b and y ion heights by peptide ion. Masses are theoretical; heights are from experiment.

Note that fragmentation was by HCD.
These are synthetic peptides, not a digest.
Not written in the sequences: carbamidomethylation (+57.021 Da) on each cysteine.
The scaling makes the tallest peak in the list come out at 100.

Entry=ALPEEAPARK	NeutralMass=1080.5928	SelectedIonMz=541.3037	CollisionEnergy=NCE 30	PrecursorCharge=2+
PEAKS
449.2431, 100% y8^2
897.4789, 13% y8
671.3835, 11% y6
471.3038, 7% y4
542.3409, 6% y5
800.4261, 6% y7
185.1284, 3% b2
505.7851, 2% y9^2
400.7167, 1% y7^2
END

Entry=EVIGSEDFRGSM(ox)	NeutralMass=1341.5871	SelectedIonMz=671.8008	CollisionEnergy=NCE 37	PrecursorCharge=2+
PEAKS
1001.3993, 100% y9
229.1183, 79% b2
613.2762, 56% y5
728.3032, 36% y6
944.3778, 27% y8
857.3458, 21% y7
1114.4834, 20% y10
166.0532, 17% y1
466.2079, 9% y4
253.0853, 4% y2
342.2024, 3% b3
1033.4949, 3% b9
310.1067, 1% y3
399.2238, 1% b4
607.2795, 1% y11^2
END

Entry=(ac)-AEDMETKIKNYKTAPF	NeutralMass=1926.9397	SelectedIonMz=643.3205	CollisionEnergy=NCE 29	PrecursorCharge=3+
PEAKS
263.1390, 100% y2
843.4320, 32% y14^2
358.1245, 26% b3
785.9185, 24% y13^2
720.3983, 21% y12^2
655.8770, 19% y11^2
907.9533, 18% y15^2
243.0975, 16% b2
833.4113, 12% b14^2
840.4250, 10% y7
334.1761, 9% y3
968.5200, 7% y8
484.7636, 6% y8^2
563.3188, 6% y5
605.3531, 5% y10^2
726.3821, 5% y6
489.1650, 4% b4
960.4343, 4% b8
618.2076, 3% b5
1081.6040, 3% y9
166.0863, 2% y1
747.3689, 2% b12^2
797.8927, 2% b13^2
END

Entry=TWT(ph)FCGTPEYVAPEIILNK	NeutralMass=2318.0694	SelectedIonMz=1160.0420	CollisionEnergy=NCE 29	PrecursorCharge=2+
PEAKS
1385.7675, 100% y12
826.5033, 61% y7
897.5404, 50% y8
487.3239, 20% y4
288.1343, 19% b2
1543.8367, 19% y14
374.2398, 18% y3
996.6088, 17% y9
261.1557, 16% y2
469.1483, 12% b3
600.4079, 9% y5
1486.8152, 9% y13
1703.8673, 5% y15
END

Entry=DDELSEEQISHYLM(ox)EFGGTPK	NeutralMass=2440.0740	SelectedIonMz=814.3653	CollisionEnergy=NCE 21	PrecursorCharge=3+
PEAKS
984.9540, 100% y17^2
360.1038, 54% b3
1041.4961, 32% y18^2
941.4380, 23% y16^2
231.0612, 21% b2
473.1878, 21% b4
876.9167, 16% y15^2
691.8241, 12% y12^2
1106.0173, 10% y19^2
812.3954, 9% y14^2
244.1656, 7% y2
459.2562, 7% y5
748.3661, 7% y13^2
882.4026, 7% y8
560.2198, 6% b5
648.3081, 6% y11^2
735.3672, 4% y7
918.3856, 4% b15^2
606.3246, 3% y6
853.8643, 3% b14^2
345.2133, 2% y3
689.2625, 2% b6
723.8046, 2% b12^2
780.3466, 2% b13^2
818.3051, 2% b7
946.3636, 2% b8
991.9199, 2% b16^2
1059.4476, 2% b9
441.7049, 1% y8^2
995.4866, 1% y9
1099.4651, 1% b19^2
END

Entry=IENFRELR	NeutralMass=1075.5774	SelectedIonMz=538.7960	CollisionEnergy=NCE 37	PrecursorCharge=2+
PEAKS
288.2030, 100% y2
175.1190, 59% y1
417.7327, 55% y6^2
789.3890, 45% b6
243.1339, 27% b2
660.3464, 23% b5
417.2456, 16% y3
482.2540, 16% y7^2
902.4730, 11% b7
357.1768, 9% b3
360.7112, 9% y5^2
834.4581, 5% y6
963.5007, 5% y7
END

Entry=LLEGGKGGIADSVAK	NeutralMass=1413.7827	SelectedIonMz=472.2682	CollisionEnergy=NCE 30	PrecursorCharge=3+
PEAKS
594.8146, 100% y13^2
651.3566, 50% y14^2
530.2933, 47% y12^2
817.4414, 35% y9
227.1754, 24% b2
218.1499, 23% y2
404.2504, 17% y4
147.1128, 16% y1
590.3144, 16% y6
473.2718, 9% y10^2
760.4199, 9% y8
501.7826, 7% y11^2
519.2773, 7% y5
317.2183, 3% y3
703.3985, 3% y7
1059.5793, 3% y12
356.2180, 2% b3
470.2609, 2% b5
712.3988, 2% b8
945.5364, 1% y10
END

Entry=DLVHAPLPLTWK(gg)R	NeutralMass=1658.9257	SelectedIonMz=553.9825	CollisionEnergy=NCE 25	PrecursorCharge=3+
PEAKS
746.4196, 100% b7
704.3839, 84% y4
457.7640, 67% y6^2
422.2398, 53% b8^2
603.3362, 43% y3
817.4679, 24% y5
914.5207, 21% y6
536.2827, 19% b5
352.6956, 14% y4^2
529.3057, 14% b10^2
956.5564, 12% b9
417.2568, 10% y2
175.1190, 9% y1
633.3355, 9% b6
666.8804, 7% y10^2
229.1183, 6% b2
373.7134, 6% b7^2
478.7818, 6% b9^2
302.1717, 4% y3^2
465.2456, 4% b4
716.4146, 4% y11^2
317.1714, 3% b6^2
598.3510, 3% y9^2
1057.6040, 3% b10
1124.6575, 2% y8
END

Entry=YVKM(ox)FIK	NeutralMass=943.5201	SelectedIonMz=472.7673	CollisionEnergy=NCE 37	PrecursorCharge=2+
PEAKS
147.1128, 100% y1
682.3956, 82% y5
407.2653, 56% y3
554.3007, 52% y4
260.1969, 36% y2
391.2340, 30% b3
263.1390, 28% b2
781.4641, 28% y6
685.3378, 16% b5
538.2694, 14% b4
341.7014, 10% y5^2
END

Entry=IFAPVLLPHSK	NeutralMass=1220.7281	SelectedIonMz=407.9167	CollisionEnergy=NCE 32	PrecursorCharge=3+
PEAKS
468.2565, 100% y4
147.1128, 62% y1
234.1448, 39% y2
694.4246, 39% y6
371.2037, 26% y3
261.1598, 25% b2
793.4930, 21% y7
445.7766, 20% y8^2
581.3406, 17% y5
332.1969, 9% b3
528.3181, 8% b5
890.5458, 7% y8
234.6319, 5% y4^2
429.2496, 3% b4
641.4021, 3% b6
291.1739, 1% y5^2
END

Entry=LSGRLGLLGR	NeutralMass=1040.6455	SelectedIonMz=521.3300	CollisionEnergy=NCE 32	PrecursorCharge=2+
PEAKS
175.1190, 100% y1
628.4141, 92% y6
515.3300, 88% y5
201.1234, 60% b2
867.5411, 60% b9
414.2459, 47% b4
697.4355, 47% b7
810.5196, 44% b8
421.2720, 32% y8^2
464.7880, 28% y9^2
232.1404, 25% y2
345.2245, 22% y3
458.3085, 12% y4
584.3515, 10% b6
527.3300, 7% b5
392.7612, 6% y7^2
258.1448, 5% b3
349.2214, 3% b7^2
END